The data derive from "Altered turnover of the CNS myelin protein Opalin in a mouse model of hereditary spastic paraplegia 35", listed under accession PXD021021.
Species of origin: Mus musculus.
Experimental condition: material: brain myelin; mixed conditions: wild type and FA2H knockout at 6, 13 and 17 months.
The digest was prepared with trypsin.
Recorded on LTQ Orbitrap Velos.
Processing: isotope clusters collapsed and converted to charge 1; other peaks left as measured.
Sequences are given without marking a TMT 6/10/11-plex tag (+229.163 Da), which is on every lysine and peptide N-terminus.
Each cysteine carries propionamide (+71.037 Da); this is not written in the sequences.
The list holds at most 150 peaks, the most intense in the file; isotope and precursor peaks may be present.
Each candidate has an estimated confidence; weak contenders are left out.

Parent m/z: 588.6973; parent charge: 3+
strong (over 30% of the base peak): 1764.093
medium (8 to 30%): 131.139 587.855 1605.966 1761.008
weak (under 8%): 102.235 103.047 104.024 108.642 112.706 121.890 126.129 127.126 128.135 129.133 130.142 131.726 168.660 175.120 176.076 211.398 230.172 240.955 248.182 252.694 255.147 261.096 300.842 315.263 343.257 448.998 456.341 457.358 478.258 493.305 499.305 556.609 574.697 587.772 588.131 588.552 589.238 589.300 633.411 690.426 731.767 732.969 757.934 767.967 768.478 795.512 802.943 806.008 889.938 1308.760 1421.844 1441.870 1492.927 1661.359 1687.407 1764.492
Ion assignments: 126.129 (tag reporter); 127.126 (tag reporter); 128.135 (tag reporter); 129.133 (tag reporter); 130.142 (tag reporter); 131.139 (tag reporter); 175.120 (y1); 230.172 (cleaved tag); 255.147 (y2-NH3); 315.263 (a1); 343.257 (b1); 456.341 (b2); 493.305 (y7 2+); 499.305 (y5); 690.426 (b9 2+); 1308.760 (y10); 1421.844 (y11); 1492.927 (b10); 1764.093 (precursor)
Suggested sequence: ILPPEKEGGLPR (99%)
Modifications: only the fixed ones | Chemical formula: C75[13C]8H140N18[15N]2O21 | Monoisotopic mass: 1763.0711 Da | Precursor mass error: -0.6 ppm | Share of listed intensity explained: 67% | Backbone bonds with an ion: 7 of 11 | Neutral mass: 1763.070 Da | Stretches of unproven order: P3-E5, K6-E7